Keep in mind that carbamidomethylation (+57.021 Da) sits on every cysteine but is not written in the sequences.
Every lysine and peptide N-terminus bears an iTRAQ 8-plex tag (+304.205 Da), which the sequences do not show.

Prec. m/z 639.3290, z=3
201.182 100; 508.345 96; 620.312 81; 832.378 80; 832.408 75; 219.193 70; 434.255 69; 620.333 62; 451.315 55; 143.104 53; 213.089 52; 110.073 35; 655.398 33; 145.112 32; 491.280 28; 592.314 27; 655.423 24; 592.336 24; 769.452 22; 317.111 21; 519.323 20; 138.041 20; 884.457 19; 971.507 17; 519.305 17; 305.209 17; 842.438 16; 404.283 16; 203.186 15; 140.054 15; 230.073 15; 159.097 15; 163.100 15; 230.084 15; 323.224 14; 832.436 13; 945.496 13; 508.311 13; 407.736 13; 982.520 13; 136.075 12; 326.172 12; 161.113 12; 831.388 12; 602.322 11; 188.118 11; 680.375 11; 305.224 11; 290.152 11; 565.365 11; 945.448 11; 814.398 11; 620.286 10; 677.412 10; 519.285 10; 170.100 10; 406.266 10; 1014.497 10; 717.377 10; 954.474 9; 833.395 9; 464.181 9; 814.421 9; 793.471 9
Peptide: EGEPDLSN[+0.9840]NFGK, probability 75%; or EGEPDLSNNFGK isolated at M+1, probability 20%; or EGEPDLSNN[+0.9840]FGK, probability 5%
Peak assignments (best match): 317.111 [int SN[+0.9840]N], 326.172 [int PDL], 406.266 [a1], 434.255 [b1], 451.315 [y1], 464.181 [int SN[+0.9840]NF], 491.280 [b2], 508.345 [y2], 592.314 [a3], 620.312 [b3], 655.398 [y3], 717.377 [b4], 769.452 [y4], 814.398 [b5-H2O], 832.408 [b5], 945.496 [b6], 954.474 [y6-NH3], 971.507 [y6], 1014.497 [b7-H2O]

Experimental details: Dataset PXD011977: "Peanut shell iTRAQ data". The sample analysed here came from Arachis hypogaea. Sample details: run type: fraction series; material: shell; extract: high-pH reversed-phase peptide fraction; itraq channels: mixed treatment conditions. Protein cleavage by trypsin. Mass spectrometer: TripleTOF 5600.